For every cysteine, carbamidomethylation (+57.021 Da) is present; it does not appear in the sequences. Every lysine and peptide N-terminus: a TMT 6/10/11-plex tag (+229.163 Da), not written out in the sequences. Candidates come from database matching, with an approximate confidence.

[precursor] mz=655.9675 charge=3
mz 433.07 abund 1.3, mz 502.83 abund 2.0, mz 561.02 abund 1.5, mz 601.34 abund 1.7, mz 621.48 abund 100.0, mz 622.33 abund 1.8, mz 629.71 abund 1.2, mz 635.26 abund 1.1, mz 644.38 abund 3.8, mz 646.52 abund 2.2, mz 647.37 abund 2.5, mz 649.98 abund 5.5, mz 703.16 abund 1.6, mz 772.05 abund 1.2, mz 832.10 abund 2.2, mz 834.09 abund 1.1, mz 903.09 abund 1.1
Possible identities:
1. DYTYMTQCLQEER - 90%
Formula: C80[13C]4H129N20[15N]O29S2
Mass error: -0.2 ppm
Matched intensity: 10%
Bonds covered: 4 of 12
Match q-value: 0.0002
Protein match: Transmembrane and coiled-coil domains protein 2 (Tmcc2, Q80W04)
Taxon: Mus musculus
Precursor neutral mass: 1964.881 Da
Order taken from the database: D1-T6, L9-E11, E12-R13
Assigned peaks:
mz 433.07 abund 1.3 [unknown], mz 502.83 abund 2.0 [b6++], mz 561.02 abund 1.5 [unknown], mz 601.34 abund 1.7 [unknown], mz 621.48 abund 100.0 [unknown], mz 622.33 abund 1.8 [unknown], mz 629.71 abund 1.2 [unknown], mz 635.26 abund 1.1 [unknown], mz 644.38 abund 3.8 [unknown], mz 646.52 abund 2.2 [b8++], mz 647.37 abund 2.5 [unknown], mz 649.98 abund 5.5 [p-H2O+++], mz 703.16 abund 1.6 [unknown], mz 772.05 abund 1.2 [unknown], mz 832.10 abund 2.2 [b11++], mz 834.09 abund 1.1 [y6], mz 903.09 abund 1.1 [unknown]

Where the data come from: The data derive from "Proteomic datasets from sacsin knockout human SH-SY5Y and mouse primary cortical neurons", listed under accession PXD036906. The analysed material came from Mus musculus. Lysates acetone precipitated, reduced, alkylated, trypsin digested, TMT labelled and mixed, high pH reversed-phase fractionated into 24 concatenated fractions; nanoLC C18 on Orbitrap Fusion Lumos in SPS-MS3 mode. Protein cleavage by trypsin. Peptides were fragmented with CID. Fragment masses are of low resolution, good to about 0.5 m/z.